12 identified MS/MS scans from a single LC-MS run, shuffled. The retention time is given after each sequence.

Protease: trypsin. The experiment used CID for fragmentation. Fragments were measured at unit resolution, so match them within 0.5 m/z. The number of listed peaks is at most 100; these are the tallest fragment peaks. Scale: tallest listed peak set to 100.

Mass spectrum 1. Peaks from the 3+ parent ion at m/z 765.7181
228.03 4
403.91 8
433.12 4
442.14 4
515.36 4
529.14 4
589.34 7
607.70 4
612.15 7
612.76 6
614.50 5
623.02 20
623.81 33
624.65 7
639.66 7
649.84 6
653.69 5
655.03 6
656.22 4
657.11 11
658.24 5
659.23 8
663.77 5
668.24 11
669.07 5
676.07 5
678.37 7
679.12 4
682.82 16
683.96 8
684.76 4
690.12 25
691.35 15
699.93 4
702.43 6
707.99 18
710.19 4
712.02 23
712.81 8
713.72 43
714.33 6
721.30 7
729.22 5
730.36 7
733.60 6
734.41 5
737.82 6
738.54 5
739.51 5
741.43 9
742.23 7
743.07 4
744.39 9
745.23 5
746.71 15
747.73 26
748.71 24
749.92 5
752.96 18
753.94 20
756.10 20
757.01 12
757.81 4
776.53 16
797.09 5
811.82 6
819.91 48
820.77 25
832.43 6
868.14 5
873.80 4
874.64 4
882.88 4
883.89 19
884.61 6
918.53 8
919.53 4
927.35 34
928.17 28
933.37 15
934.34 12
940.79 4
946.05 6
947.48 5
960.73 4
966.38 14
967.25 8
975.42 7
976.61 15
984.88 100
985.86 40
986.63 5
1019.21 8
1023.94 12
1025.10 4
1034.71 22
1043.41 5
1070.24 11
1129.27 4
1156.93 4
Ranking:
1) GVAVDSQSESGTPLVWAAGHAQK, 0.99
Marked peaks:
228.03 b3
442.14 b5
529.14 b6
589.34 y11++
657.11 y19+++ or b7
668.24 y13++
690.12 y20+++
712.02 y14++
713.72 y21+++
744.39 b8
745.23 b8 13C
776.53 y15++
819.91 y16++
883.89 y17++
927.35 y18++
966.38 b20-H2O++
984.88 y19++
1034.71 y20++
1070.24 y21++
Retention time: 48.0 min

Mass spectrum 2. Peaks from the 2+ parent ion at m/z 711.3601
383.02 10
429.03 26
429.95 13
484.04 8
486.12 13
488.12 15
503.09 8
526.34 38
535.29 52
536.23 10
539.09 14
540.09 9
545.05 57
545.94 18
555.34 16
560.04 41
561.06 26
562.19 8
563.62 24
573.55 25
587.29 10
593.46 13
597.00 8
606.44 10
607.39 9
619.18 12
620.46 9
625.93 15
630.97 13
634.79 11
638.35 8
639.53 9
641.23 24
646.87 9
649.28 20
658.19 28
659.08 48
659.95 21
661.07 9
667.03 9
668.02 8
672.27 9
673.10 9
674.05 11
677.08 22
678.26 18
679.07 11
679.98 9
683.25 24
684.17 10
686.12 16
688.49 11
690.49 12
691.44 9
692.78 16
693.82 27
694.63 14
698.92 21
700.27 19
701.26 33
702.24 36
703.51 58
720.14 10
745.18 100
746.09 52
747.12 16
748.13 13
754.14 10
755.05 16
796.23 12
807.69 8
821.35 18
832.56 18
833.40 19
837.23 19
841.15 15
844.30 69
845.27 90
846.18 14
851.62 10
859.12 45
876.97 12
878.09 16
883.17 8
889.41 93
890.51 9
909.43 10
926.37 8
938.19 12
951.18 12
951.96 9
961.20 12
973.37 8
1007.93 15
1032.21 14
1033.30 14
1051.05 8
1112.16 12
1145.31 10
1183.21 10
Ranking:
1) EM[Oxidation]IGMVSIGDVVR, 0.90
2) EMIGM[Oxidation]VSIGDVVR, 0.05
The fragments leave the site open.
Marked peaks for the leading candidate:
429.03 b4-H2O
488.12 y4
545.05 y5
545.94 y5 13C
560.04 b5-H2O
658.19 y6
659.08 b6-H2O
659.95 b6-H2O 13C
677.08 b6
702.24 p-H2O++
745.18 y7
746.09 y7 13C
844.30 y8
Retention time: 61.2 min

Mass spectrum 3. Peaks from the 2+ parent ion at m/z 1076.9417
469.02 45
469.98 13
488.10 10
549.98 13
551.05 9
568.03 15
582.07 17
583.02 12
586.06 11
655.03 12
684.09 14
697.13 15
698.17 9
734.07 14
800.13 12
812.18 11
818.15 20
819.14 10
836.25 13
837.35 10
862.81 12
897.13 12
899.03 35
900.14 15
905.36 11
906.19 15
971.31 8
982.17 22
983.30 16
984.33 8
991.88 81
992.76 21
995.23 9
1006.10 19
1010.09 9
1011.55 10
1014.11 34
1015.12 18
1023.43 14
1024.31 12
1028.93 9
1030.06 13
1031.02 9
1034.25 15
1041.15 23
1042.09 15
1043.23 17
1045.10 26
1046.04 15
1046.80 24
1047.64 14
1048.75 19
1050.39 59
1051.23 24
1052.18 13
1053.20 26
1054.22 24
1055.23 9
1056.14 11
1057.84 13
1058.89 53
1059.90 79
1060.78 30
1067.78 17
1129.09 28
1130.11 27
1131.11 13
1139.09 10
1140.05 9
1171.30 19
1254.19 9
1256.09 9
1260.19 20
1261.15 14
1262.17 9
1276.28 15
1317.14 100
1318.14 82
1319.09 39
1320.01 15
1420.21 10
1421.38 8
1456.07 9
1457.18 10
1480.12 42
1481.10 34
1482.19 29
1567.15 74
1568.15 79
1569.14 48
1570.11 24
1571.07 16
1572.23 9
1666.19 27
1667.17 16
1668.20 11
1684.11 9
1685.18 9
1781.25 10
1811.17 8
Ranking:
1) GIGDGSVSYGMDDSDDIYMR, 0.99
Marked peaks:
469.02 y3
469.98 y3 13C
568.03 b7-H2O
582.07 y4
586.06 b7
655.03 b8-H2O
697.13 y5
698.17 y5 13C
812.18 y6
818.15 b9-H2O
819.14 b9-H2O 13C
836.25 b9
899.03 y7
900.14 y7 13C
991.88 y18++
1006.10 b11-H2O
1014.11 y8
1015.12 y8 13C
1067.78 p-H2O++
1129.09 y9
1139.09 b12
1140.05 b12 13C
1254.19 b13
1260.19 y10
1261.15 y10 13C
1317.14 y11
1318.14 y11 13C
1456.07 b15
1457.18 b15 13C
1480.12 y12
1481.10 y12 13C
1567.15 y13
1568.15 y13 13C
1666.19 y14 or b17-H2O
Retention time: 59.4 min

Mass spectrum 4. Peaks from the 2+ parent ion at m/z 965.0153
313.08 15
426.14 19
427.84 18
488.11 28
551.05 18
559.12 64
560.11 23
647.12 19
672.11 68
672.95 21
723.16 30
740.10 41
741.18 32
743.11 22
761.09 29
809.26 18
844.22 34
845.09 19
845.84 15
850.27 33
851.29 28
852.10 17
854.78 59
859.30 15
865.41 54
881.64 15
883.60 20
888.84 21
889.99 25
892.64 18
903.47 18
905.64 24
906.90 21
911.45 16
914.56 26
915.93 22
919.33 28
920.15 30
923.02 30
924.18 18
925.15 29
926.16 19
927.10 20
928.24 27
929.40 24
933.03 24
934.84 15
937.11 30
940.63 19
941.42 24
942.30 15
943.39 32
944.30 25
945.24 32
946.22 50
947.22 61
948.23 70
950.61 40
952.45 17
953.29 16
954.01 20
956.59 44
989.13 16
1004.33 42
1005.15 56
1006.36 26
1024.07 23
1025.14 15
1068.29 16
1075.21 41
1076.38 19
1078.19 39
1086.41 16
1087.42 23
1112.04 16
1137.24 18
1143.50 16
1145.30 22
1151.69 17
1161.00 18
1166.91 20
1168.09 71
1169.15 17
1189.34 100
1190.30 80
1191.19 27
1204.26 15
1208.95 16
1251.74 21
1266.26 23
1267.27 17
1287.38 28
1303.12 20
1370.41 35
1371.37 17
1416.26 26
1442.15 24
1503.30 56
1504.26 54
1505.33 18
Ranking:
1) AQLISNINAC[Carbamidomethyl]TAIADVVR, 0.99
Marked peaks:
313.08 b3
426.14 b4
488.11 y4
559.12 y5
560.11 y5 13C
672.11 y6
672.95 y6 13C
723.16 b7-NH3
740.10 b7
743.11 y7
844.22 y8
845.09 y8 13C
865.41 y16++
925.15 b9
926.16 b9 13C
956.59 p-NH3++
1004.33 y9
1068.29 b10-NH3
1075.21 y10
1076.38 y10 13C
1189.34 y11
1190.30 y11 13C
1370.41 b13
1371.37 b13 13C
1503.30 y14
1504.26 y14 13C
Retention time: 70.2 min

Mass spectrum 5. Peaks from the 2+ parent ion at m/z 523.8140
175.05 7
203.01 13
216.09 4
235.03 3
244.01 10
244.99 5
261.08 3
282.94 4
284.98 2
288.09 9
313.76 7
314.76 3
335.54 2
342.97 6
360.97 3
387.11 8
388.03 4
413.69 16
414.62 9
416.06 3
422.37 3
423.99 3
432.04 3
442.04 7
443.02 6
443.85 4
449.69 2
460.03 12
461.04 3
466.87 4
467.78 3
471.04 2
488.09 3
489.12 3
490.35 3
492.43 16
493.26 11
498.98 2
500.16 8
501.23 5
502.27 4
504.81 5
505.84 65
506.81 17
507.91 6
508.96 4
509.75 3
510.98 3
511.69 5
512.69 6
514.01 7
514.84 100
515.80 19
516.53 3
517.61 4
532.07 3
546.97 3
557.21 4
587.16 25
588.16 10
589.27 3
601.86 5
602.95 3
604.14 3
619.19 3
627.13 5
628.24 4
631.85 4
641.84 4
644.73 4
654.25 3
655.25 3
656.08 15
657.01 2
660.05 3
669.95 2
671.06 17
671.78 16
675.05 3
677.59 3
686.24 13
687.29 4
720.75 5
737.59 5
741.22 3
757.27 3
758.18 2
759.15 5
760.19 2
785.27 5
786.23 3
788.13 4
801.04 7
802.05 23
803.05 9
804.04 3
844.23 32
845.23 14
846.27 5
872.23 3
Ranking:
1) TTSAVSLVLR, 0.99
Marked peaks:
203.01 b2
288.09 y2
342.97 b4-H2O
360.97 b4
387.11 y3
413.69 y8-H2O++
442.04 b5-H2O
460.03 b5
461.04 b5 13C
500.16 y4
514.84 p-H2O++
587.16 y5
588.16 y5 13C
686.24 y6
687.29 y6 13C
741.22 b8-H2O
757.27 y7
759.15 b8
760.19 b8 13C
844.23 y8
845.23 y8 13C
872.23 b9
Retention time: 46.2 min

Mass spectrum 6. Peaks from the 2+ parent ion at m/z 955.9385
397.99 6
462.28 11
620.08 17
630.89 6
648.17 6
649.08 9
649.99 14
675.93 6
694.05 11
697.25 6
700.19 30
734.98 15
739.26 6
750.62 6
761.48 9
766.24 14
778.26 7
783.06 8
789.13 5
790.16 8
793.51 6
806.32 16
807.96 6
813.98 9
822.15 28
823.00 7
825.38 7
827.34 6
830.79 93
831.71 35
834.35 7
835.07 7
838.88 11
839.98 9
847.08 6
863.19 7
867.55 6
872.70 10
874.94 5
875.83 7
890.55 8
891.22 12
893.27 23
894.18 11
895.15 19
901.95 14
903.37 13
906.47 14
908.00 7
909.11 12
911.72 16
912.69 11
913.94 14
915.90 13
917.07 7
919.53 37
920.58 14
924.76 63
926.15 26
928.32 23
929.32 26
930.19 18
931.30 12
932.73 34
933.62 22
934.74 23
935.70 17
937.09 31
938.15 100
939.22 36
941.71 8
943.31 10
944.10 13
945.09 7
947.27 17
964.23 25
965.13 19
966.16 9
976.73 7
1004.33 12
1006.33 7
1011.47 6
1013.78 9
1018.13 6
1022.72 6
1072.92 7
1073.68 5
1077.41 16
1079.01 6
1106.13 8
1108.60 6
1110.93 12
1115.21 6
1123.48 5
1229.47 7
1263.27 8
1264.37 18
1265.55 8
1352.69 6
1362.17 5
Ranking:
1) YSPNGEWIASADASGMVR, 0.99
Marked peaks:
620.08 y6 or a6
648.17 b6
789.13 y8-NH3
806.32 y8
830.79 y16++
834.35 b7
893.27 y9
894.18 y9 13C
929.32 b8-H2O
964.23 y10
965.13 y10 13C
1077.41 y11
Retention time: 57.0 min

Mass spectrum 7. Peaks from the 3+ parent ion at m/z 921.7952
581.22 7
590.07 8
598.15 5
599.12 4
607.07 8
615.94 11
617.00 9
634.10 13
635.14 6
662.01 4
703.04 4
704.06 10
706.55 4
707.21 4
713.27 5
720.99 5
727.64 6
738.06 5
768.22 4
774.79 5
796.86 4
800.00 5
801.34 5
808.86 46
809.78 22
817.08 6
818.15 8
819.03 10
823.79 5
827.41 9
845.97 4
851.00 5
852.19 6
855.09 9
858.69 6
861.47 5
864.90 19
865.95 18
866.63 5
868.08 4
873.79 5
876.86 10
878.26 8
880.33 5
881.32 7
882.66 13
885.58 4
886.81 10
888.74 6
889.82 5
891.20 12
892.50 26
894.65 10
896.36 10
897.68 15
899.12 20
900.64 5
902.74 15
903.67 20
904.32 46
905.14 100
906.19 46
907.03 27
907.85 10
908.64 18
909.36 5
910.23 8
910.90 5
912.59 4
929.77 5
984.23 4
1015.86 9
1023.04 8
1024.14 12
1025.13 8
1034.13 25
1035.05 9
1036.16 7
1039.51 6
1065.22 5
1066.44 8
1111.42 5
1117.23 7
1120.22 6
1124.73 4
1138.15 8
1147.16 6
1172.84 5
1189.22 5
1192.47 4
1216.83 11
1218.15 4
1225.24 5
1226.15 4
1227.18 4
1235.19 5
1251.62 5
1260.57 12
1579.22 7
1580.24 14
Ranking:
1) NFGTTISPWIVTLDALEPFAC[Carbamidomethyl]DAPK, 0.99
Marked peaks:
590.07 y5
634.10 b6
635.14 b6 13C
704.06 b7-NH3
808.86 b15++
818.15 b8
823.79 y15++
880.33 y16++
905.14 y8
906.19 y8 13C
1034.13 y9
1035.05 y9 13C
1117.23 b10
1260.57 b23++
Retention time: 100.8 min

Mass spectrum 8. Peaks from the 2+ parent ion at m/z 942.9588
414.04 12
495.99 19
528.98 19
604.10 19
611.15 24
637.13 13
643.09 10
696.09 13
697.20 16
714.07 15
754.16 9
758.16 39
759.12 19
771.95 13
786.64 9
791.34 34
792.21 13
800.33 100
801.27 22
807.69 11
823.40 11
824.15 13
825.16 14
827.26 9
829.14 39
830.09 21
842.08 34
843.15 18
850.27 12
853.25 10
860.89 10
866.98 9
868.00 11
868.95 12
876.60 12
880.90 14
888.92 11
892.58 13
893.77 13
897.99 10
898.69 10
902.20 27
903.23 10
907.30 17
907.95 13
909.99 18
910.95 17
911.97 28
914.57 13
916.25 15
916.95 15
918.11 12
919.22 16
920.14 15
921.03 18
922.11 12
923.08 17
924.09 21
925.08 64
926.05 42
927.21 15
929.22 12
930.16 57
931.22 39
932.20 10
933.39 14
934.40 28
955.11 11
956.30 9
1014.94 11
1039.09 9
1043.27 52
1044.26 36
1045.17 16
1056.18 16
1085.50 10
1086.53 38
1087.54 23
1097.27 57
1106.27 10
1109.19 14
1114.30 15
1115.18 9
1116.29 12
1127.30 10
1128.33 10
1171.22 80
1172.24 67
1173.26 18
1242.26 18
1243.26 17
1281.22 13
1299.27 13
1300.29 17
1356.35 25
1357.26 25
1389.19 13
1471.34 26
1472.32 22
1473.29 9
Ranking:
1) WVQDGGAGALTAFDFTTK, 0.99
Marked peaks:
414.04 b3
495.99 y4
528.98 b4
611.15 y5
643.09 b6
696.09 b7-H2O
714.07 b7
754.16 b8-NH3
758.16 y6
759.12 y6 13C
800.33 y16++
824.15 b9-H2O
825.16 b9-NH3
829.14 y7
830.09 y7 13C
842.08 b9
843.15 b9 13C
930.16 y8
931.22 y8 13C
955.11 b10
1043.27 y9
1044.26 y9 13C
1056.18 b11
1109.19 b12-H2O
1114.30 y10
1115.18 y10 13C
1127.30 b12
1171.22 y11
1172.24 y11 13C
1242.26 y12
1243.26 y12 13C
1299.27 y13
1356.35 y14
1357.26 y14 13C
1471.34 y15
1472.32 y15 13C
Retention time: 70.2 min

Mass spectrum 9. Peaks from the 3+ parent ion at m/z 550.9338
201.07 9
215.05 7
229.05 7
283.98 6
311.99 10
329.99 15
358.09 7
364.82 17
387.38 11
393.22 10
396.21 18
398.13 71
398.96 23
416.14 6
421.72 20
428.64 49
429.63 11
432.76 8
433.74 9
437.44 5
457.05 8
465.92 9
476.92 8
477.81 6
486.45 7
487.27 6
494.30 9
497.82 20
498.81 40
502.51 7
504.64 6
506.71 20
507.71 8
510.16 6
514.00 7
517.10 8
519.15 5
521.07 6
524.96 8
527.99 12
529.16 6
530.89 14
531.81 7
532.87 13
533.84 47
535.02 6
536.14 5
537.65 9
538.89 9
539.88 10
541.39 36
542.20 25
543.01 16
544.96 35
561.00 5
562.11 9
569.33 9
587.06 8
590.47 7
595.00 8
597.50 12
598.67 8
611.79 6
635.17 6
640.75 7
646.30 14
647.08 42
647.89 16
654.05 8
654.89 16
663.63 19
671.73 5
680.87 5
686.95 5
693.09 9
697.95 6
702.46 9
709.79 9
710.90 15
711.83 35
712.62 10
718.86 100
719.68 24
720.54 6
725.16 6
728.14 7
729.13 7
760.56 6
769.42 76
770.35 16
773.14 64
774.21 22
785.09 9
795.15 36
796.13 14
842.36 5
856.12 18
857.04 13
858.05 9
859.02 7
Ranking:
1) DIEVAEQAPEYSATK, 0.99
Marked peaks:
201.07 a2
229.05 b2
358.09 b3
393.22 b7++
398.13 y7++
428.64 b8++
433.74 y8++
497.82 y9++
544.96 p-H2O+++
569.33 y5
647.08 y12++
702.46 b13++
711.83 y13++
795.15 y7
796.13 y7 13C
Retention time: 40.8 min

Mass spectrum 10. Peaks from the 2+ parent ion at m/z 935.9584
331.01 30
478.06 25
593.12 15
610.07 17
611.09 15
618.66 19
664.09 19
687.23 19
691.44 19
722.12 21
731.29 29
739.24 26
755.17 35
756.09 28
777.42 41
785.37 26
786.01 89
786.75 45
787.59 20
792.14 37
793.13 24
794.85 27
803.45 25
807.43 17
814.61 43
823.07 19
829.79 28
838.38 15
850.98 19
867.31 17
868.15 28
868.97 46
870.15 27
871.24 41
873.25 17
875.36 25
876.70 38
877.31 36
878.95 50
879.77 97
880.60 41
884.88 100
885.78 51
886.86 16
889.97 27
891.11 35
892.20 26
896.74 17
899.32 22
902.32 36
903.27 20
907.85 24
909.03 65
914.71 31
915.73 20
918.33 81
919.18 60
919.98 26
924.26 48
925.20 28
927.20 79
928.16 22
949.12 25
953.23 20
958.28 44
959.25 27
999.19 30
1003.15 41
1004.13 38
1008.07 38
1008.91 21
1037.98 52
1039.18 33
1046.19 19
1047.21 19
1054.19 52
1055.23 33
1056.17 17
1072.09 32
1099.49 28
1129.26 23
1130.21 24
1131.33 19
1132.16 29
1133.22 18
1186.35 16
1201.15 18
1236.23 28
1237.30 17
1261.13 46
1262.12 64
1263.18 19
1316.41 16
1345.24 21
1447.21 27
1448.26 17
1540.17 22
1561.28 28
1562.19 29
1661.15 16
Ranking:
1) IPVNWEETFYNFPSK, 0.99
Marked peaks:
331.01 y3
478.06 y4
739.24 b6
755.17 y6
879.77 y14++
902.32 y7
903.27 y7 13C
927.20 p-H2O++
1099.49 b9-NH3
Retention time: 73.6 min

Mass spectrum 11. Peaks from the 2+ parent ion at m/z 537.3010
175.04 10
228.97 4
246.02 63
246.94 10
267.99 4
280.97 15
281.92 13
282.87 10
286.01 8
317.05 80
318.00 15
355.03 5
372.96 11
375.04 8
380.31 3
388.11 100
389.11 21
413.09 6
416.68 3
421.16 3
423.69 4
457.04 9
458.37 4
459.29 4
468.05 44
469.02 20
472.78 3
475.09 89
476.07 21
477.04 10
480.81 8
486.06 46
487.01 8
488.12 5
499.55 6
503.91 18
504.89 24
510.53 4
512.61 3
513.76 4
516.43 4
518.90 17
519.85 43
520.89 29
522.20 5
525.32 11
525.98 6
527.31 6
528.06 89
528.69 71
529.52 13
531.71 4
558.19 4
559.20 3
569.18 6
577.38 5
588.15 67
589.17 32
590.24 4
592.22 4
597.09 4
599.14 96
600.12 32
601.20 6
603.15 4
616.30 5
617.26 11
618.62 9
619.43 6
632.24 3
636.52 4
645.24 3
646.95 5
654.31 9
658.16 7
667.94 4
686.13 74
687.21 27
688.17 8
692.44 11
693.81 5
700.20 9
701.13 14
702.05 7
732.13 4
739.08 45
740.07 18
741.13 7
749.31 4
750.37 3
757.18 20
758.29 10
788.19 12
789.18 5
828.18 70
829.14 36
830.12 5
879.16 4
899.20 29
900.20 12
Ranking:
1) [Acetyl]-ATASLLSAAAR, 0.99
Marked peaks:
175.04 y1
246.02 y2
267.99 b3-H2O
286.01 b3
317.05 y3
355.03 b4-H2O
372.96 b4
388.11 y4
389.11 y4 13C
457.04 y5-H2O
468.05 b5-H2O
475.09 y5
476.07 y5 13C
486.06 b5
487.01 b5 13C
528.06 p-H2O++
588.15 y6
589.17 y6 13C
599.14 b6
600.12 b6 13C
658.16 a7
686.13 b7
687.21 b7 13C
701.13 y7
702.05 y7 13C
757.18 b8
758.29 b8 13C
788.19 y8
789.18 y8 13C
828.18 b9
829.14 b9 13C
899.20 b10
900.20 b10 13C
Retention time: 57.6 min

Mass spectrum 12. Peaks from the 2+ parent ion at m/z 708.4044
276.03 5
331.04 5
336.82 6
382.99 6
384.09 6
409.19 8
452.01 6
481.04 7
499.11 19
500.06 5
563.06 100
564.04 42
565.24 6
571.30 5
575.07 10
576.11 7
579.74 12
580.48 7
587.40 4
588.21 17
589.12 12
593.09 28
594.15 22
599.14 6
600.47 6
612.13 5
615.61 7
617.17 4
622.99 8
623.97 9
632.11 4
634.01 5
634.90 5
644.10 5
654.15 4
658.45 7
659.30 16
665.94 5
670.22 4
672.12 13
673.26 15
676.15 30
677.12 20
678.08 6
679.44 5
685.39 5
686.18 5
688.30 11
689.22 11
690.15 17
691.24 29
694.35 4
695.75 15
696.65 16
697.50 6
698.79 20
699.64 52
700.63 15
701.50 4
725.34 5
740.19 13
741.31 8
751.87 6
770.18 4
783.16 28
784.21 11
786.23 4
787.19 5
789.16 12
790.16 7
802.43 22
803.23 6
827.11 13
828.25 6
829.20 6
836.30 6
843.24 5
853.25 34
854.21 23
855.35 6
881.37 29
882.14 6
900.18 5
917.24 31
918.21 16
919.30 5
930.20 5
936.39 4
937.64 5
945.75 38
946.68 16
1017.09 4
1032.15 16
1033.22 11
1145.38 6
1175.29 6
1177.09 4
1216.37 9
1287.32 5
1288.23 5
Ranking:
1) KAALDQLLPYQR, 0.99
Marked peaks:
384.09 b4
481.04 b5-H2O
499.11 b5
500.06 b5 13C
563.06 y4
564.04 y4 13C
599.14 a6
644.10 y11++
676.15 y5
699.64 p-H2O++
740.19 b7
741.31 b7 13C
789.16 y6
790.16 y6 13C
836.30 b8-NH3
853.25 b8
854.21 b8 13C
917.24 y7
918.21 y7 13C
1145.38 y9
1216.37 y10
Retention time: 46.4 min